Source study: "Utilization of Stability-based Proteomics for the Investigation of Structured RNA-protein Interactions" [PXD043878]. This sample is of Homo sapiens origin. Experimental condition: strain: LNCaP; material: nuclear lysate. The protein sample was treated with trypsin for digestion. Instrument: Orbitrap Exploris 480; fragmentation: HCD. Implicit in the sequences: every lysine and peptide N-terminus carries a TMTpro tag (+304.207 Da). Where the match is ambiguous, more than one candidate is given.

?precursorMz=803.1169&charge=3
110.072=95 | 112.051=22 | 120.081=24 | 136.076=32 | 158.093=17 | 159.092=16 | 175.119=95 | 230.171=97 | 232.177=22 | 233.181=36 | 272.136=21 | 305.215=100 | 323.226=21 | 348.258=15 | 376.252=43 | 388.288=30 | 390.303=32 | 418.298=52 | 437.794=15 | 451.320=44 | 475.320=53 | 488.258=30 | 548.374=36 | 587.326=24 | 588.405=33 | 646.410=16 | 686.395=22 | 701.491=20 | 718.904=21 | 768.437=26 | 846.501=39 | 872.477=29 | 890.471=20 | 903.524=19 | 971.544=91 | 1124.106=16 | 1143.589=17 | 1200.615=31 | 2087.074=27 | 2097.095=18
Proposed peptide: LGGEGGKGGDVWVVAQNR
Estimated confidence: 99%
Error: +1.0 ppm
Explained intensity: 48%
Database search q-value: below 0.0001
From protein: GTP-binding protein 10 (GTPBP10, A4D1E9)
Order not shown by the fragments: G3-K7, G9-D10, A15-N17
Peak labels:
305.215  whole tag
175.119  y1
971.544  y8
475.320  b2
418.298  b1
390.303  a1
1200.615  y11
488.258  y4
872.477  y7
768.437  b11++
587.326  y5
686.395  y6
718.904  b10++
272.136  y2-NH3
158.093  y1-NH3
1143.589  y10
159.092  imm. W